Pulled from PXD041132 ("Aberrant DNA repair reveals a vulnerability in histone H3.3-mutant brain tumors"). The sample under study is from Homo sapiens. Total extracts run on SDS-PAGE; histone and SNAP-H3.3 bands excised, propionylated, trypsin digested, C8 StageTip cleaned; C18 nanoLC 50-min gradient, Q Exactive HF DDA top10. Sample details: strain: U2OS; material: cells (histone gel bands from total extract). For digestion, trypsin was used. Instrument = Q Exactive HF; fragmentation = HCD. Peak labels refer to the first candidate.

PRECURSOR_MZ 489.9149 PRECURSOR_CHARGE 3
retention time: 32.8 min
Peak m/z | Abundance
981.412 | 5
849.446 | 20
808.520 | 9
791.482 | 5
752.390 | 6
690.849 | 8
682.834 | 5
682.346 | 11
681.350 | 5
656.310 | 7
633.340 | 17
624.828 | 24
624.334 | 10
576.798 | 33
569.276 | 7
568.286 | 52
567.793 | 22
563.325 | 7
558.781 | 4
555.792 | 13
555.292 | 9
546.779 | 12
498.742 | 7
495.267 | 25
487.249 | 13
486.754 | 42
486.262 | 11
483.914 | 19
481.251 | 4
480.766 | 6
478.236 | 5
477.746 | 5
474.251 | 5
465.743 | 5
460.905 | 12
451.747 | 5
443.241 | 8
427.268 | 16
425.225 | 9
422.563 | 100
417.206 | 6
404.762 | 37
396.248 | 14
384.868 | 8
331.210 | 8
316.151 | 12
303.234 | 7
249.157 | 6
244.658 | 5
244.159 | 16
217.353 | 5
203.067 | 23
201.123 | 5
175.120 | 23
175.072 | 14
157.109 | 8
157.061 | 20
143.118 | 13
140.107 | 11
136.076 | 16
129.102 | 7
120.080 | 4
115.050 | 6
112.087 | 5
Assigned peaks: 175.120 -> y1 +R | 331.210 -> y3 +VG | 244.159 -> y4^2 +R | 451.747 -> y8^2 | 495.267 -> y9^2 +S | 576.798 -> y10^2 +Y | 384.868 -> y10^3 | 633.340 -> y11^2 +L | 422.563 -> y11^3 | 690.849 -> y12^2 +D | 460.905 -> y12^3 | 203.067 -> b2 +SD | 316.151 -> b3 +L | 157.109 -> y1-18 | 443.241 -> y8-17^2 | 486.262 -> y9-18^2 | 486.754 -> y9-17^2 | 567.793 -> y10-18^2 | 568.286 -> y10-17^2 | 624.334 -> y11-18^2 | 624.828 -> y11-17^2 | 682.346 -> y12-17^2 | 175.072 -> a2 | 483.914 -> precursor-18^3 | 112.087 -> imm R-17 | 136.076 -> imm Y
Candidate sequences: {"SDLYSSGRDRVGR": "99%"}
Chemical formula: C59H98N22O22
Monoisotopic mass: 1466.7226 Da
Intensity explained: 61%
Cleavages seen: 8 of 12
Source protein: RNA-binding motif protein, X chromosome (RBMX, P38159)
Position in protein: 332-344
Species: Homo sapiens
Residues the ladder does not order: S6-D9, V11-G12